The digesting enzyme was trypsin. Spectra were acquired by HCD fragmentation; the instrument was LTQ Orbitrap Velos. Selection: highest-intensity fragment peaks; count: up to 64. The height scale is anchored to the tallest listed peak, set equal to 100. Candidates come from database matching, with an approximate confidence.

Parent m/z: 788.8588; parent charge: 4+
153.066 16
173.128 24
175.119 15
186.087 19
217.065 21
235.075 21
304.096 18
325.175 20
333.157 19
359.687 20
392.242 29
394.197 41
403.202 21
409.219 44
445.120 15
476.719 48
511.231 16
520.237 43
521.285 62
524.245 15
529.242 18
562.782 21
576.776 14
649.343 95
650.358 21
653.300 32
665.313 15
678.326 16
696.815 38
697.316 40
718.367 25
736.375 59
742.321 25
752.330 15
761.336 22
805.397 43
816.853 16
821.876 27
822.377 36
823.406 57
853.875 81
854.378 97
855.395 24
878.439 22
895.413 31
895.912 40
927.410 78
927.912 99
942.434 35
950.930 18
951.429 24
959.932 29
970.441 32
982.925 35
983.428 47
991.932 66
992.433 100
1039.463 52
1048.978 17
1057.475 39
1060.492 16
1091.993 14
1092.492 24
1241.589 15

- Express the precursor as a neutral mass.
  The value is 3151.406 Da, the product of (m/z − 1.00728) and 4.

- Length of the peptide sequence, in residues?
  The peptide has 25 residues.

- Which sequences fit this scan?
  [iTRAQ8plex]-SEQSSM[Oxidation]SIEFGQESPEHSLAM[Oxidation]DFSR
Posterior probability: 99%

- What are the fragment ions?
  175.119,y1
186.087,int. GQ
217.065,int. SM[Oxidation]-18
235.075,int. SM[Oxidation]
333.157,int. FGQ
392.242,b1
409.219,y3
521.285,b2
524.245,y4
649.343,b3
650.358,b3+i
653.300,y11^2
678.326,y6-64
696.815,y12^2
697.316,y12^2+i
718.367,b4-18
736.375,b4
742.321,y6
752.330,y13-18^2
761.336,y13^2
805.397,b5-18
816.853,y14-17^2
821.876,y15-64^2
822.377,y15-64^2+i
823.406,b5
853.875,y15^2
854.378,y15^2+i
855.395,y7
878.439,y8-64
895.413,y16-64^2
895.912,y16-64^2+i
927.410,y16^2
927.912,y16^2+i
942.434,y8
959.932,y17-64^2
970.441,b6
982.925,y17-18^2
983.428,y17-17^2
991.932,y17^2
992.433,y17^2+i
1039.463,b7-18
1057.475,b7
1091.993,y19^2
1092.492,y19^2+i
1241.589,b20^2

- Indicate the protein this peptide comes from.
  Microtubule-associated protein 1B (Map1b, P15205, Rattus norvegicus), residues 1633 to 1657.

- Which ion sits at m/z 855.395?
  The ion y7 gives the peak at m/z 855.395; it corresponds to the last 7 residues (LAMDFSR), charge 1+.